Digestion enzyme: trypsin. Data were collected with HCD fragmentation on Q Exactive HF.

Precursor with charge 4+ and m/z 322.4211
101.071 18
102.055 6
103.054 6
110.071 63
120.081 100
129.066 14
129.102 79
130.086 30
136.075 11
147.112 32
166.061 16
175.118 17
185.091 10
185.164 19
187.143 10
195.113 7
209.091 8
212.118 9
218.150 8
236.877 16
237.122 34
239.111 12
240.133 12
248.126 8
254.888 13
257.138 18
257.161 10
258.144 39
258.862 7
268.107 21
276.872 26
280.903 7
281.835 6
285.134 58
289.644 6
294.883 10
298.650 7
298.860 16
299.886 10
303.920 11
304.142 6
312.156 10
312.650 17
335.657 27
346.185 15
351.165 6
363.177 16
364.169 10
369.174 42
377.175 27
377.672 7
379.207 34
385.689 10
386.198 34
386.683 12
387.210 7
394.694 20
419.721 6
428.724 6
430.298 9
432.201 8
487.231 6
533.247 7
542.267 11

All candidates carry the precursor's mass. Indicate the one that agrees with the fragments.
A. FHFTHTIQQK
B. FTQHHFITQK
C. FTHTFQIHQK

The answer is A, FHFTHTIQQK. How many b and y ions match? 5 for A, 2 for B and 2 for C.

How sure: confident, 99%
Assigned peaks: 101.071 (imm. Q), 110.071 (imm. H), 120.081 (imm. F), 129.102 (y1-H2O), 130.086 (y1-NH3), 147.112 (y1), 257.138 (a2), 257.161 (y2-H2O), 258.144 (y2-NH3), 285.134 (b2), 335.657 (b5++), 377.175 (b6-H2O++), 386.198 (y3-NH3), 419.721 (y7-NH3++), 432.201 (b3), 487.231 (internal-FTHT), 533.247 (b4)